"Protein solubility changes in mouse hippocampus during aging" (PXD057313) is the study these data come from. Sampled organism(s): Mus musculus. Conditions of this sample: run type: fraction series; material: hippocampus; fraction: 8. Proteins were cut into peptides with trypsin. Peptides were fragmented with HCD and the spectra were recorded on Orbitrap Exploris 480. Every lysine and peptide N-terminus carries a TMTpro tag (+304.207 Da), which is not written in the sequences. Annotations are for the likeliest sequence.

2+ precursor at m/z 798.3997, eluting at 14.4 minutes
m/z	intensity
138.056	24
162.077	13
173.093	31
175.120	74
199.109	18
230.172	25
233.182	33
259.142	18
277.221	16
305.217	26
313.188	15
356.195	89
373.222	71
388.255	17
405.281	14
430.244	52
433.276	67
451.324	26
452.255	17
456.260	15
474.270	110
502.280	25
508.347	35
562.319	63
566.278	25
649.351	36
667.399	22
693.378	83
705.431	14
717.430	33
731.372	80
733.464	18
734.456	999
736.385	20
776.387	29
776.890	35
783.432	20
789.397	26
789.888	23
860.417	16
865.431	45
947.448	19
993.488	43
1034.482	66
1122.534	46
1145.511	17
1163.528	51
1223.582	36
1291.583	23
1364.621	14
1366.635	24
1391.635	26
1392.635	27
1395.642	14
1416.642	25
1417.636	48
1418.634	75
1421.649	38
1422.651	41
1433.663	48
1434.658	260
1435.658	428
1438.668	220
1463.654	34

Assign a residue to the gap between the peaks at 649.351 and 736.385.
A gap of 87.034 fits serine (S), residue mass 87.032.

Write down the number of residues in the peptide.
11 residues in total.

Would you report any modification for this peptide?
No.

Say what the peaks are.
{"y1 +R": 175.120, "y3 +PT": 373.222, "y4 +T": 474.270, "y6 +QE": 731.372, "y7 +E": 860.417, "y8 +S": 947.448, "y9 +S": 1034.482, "y10 +E": 1163.528, "b1 +Q": 433.276, "b2 +E": 562.319, "b3 +S": 649.351, "b4 +S": 736.385, "b5 +E": 865.431, "b6 +Q": 993.488, "b7 +E": 1122.534, "b8 +T": 1223.582, "y2-NH3": 259.142, "y3-NH3": 356.195, "y4-H2O": 456.260, "y10-H2O": 1145.511, "a1": 405.281, "parent-H2O++": 789.397, "parent-NH3++": 789.888, "cleaved tag": 305.217}

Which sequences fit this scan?
  QESSEQETPTR, near certain

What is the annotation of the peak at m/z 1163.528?
Peak at m/z 1163.528, assigned y10: the last 10 residues (ESSEQETPTR), charge 1+.